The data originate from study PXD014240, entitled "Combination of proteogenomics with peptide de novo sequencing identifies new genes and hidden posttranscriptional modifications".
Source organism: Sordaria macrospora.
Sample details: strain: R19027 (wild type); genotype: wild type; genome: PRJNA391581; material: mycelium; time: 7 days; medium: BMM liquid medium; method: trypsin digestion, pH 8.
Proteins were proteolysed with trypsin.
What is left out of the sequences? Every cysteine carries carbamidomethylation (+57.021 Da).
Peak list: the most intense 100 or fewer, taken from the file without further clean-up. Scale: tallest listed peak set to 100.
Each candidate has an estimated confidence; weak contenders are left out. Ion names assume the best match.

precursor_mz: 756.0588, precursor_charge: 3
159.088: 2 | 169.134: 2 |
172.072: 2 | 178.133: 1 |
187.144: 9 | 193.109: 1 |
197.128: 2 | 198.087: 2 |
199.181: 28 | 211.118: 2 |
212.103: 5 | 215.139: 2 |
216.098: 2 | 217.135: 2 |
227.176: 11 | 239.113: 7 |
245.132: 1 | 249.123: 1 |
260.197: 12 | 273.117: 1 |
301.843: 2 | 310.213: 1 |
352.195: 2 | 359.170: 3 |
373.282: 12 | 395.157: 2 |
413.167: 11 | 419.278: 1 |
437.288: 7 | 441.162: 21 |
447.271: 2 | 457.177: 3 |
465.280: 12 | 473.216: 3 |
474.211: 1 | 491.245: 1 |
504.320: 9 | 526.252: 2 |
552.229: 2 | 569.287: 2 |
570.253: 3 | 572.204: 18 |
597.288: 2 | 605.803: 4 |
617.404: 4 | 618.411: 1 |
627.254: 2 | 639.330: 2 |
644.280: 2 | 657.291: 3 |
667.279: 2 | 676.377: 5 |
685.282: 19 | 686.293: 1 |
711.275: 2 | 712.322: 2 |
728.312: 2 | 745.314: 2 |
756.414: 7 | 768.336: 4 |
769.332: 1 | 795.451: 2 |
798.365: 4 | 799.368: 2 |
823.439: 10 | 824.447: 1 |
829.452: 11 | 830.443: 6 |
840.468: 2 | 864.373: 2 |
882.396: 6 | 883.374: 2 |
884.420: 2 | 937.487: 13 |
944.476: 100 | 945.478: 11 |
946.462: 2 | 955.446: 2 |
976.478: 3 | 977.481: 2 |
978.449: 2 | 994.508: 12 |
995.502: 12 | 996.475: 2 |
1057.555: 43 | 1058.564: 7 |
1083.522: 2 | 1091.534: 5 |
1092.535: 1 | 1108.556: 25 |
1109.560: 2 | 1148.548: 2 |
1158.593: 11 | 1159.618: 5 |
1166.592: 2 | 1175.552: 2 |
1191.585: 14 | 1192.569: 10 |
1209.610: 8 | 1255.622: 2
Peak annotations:
y2	260.197
y3	373.282
y3^2+	187.144
y4	504.320
y5	617.404
y7	829.452
y8	944.476
y9	1057.555
y10	1158.593
b2	227.176
b4	465.280
b6	676.377
b7	823.439
b8	937.487
b9	994.508
b10	1108.556
b11	1209.610
y11-NH3	1255.622
b3-H2O	310.213
b4-H2O	447.271
b10-NH3	1091.534
b11-H2O	1191.585
b11-NH3	1192.569
a2	199.181
a4	437.288
a7	795.451
NG internal	172.072
IT-H2O internal	197.128
NT-H2O internal	198.087
TH-CO internal	211.118
PN internal	212.103
IT internal	215.139
NT internal	216.098
IM-CO internal	217.135
TH internal	239.113
IM internal	245.132
GNT internal	273.117
ITH internal	352.195
PNF internal	359.170
LDN(-nh3)D internal	441.162
N(-nh3)DIM internal	457.177
PNFN internal	473.216
PNFNGN internal	644.280
y5 isotope	618.411
b7 isotope	824.447
y8 isotope	945.478
y9 isotope	1058.564
b10-NH3 isotope	1092.535
b10 isotope	1109.560
Best hit: IITHPNFNGNTLDN(-nh3)DIMLIK
How sure: favoured
Alternative assignments: nothing close
Observed mass: 2265.155 Da